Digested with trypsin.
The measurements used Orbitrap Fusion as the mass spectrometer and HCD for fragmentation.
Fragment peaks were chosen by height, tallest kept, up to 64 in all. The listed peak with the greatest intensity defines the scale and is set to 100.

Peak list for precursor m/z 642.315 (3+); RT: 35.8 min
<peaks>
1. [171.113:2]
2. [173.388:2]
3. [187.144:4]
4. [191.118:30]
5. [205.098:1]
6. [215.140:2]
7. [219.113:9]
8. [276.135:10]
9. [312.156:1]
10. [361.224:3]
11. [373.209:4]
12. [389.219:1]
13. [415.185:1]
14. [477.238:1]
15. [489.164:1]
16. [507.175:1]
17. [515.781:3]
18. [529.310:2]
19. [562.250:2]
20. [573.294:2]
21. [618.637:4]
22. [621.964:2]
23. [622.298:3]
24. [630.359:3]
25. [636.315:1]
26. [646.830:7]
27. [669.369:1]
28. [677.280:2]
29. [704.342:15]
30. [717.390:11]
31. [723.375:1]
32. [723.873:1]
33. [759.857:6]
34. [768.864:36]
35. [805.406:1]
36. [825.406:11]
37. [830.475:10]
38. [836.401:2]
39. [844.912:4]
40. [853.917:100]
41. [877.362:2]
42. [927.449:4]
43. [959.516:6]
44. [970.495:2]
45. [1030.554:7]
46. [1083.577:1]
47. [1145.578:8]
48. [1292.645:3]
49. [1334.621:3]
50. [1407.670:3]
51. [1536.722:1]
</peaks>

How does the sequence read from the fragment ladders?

Given a precursor m/z of 642.315 and a charge of 3+, the neutral mass equals 1923.923 Da.

y series read C-terminus first; origin at water plus a proton (19.018):
y? 373.209: +354.191 = an unread stretch
y? 529.310: +156.101 = R
y? 630.359: +101.049 = T
y? 717.390: +87.031 = S
y? 830.475: +113.085 = L/I
y? 959.516: +129.041 = E
y? 1030.554: +71.038 = A
y? 1145.578: +115.024 = D
y? 1292.645: +147.067 = F
y? 1407.670: +115.025 = D
y? 1536.722: +129.052 = E
Taking the last y ion from MH+ leaves 388.21 = an unread stretch

The b ions, taken from the N-terminus, build up from a proton (1.007):
b2 219.113: +218.106 = possibly A + F (order not shown)
b3 276.135: +57.022 = G
b4 389.219: +113.084 = L/I

The steps fix [218.106]GLEDFDAELSTR[354.191], where a mass stands for residues that they leave open. Leu and Ile weigh the same, so both are written L.

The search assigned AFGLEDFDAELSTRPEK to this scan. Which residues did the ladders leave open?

- AF: calculated 218.106, observed 218.106
- PEK: calculated 354.190, observed 354.191
Whole peptide: calculated 1923.921 Da, measured 1923.923.

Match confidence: almost certain
Peaks accounted for: 853.92 y15(2+), 768.86 y13(2+), 191.12 a2, 704.34 y12(2+), 717.39 y6, 830.48 y7, 276.14 b3, 219.11 b2, 1145.58 y10, 646.83 y11(2+), 1030.55 y9, 959.52 y8, 759.86 y13-H2O(2+), 844.91 y15-H2O(2+), 618.64 y16(3+), 927.45 y16(2+), 373.21 y3, 1292.65 y11, 361.22 a4, 1407.67 y12, 515.78 y9(2+), 630.36 y5, 529.31 y4, 573.29 y10(2+), 171.11 internal GL, 1536.72 y13, 636.32 precursor-H2O(3+), 205.10 internal FG, 507.18 internal EDFD, 389.22 b4, 415.19 internal GLED